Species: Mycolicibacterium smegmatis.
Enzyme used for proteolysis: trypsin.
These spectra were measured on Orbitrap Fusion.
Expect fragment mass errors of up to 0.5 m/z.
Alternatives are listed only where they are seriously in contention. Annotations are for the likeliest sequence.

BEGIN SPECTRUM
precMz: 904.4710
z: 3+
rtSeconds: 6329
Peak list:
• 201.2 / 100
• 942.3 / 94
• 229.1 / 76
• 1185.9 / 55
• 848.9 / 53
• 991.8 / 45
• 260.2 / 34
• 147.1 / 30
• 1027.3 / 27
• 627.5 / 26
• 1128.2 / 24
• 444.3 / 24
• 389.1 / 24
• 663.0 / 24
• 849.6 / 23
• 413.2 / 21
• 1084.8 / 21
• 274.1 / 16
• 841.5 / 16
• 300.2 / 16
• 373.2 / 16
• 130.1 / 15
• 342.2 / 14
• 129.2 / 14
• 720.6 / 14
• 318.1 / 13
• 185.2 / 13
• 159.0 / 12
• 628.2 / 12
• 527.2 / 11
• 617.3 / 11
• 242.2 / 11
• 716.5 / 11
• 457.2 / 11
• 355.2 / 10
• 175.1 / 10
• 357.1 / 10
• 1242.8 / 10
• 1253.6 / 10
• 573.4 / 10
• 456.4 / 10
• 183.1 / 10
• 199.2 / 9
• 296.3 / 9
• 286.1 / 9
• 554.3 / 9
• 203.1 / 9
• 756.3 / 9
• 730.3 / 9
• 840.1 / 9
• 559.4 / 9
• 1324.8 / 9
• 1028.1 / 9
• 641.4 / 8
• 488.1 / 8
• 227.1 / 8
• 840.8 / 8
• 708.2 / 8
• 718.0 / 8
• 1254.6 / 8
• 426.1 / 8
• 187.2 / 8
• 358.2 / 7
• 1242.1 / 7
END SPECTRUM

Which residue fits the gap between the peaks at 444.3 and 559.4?
Gap of 115.1 observed, consistent with residue mass 115.0 for aspartate (D).

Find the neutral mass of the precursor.
The expression (m/z − 1.00728) × 3 evaluates to 2710.391 Da.

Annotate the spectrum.
y1-18 at 129.2; y1-17 at 130.1; y1 at 147.1; y3(2+) at 187.2; a2 at 201.2; b2 at 229.1; y2-18 at 242.2; y2 at 260.2; b3 at 342.2; y3 at 373.2; y4 at 444.3; b4 at 457.2; y5 at 559.4; b7 at 730.3; y15-18(2+) at 840.1; y15(2+) at 848.9; y17(2+) at 942.3; y18(2+) at 991.8; y19(2+) at 1027.3; y20(2+) at 1084.8; y21(2+) at 1128.2; y22(2+) at 1185.9; y23(2+) at 1242.1

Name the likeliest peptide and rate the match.
DLIDSDAVGEPGELTREELLDALIK (99%)

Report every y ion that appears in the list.
y1, y2, y3, y4, y5, y15, y17, y18, y19, y20, y21, y22 and y23.

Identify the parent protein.
Protein translocase subunit SecA 1 (secA1, P71533), residues 714 to 738.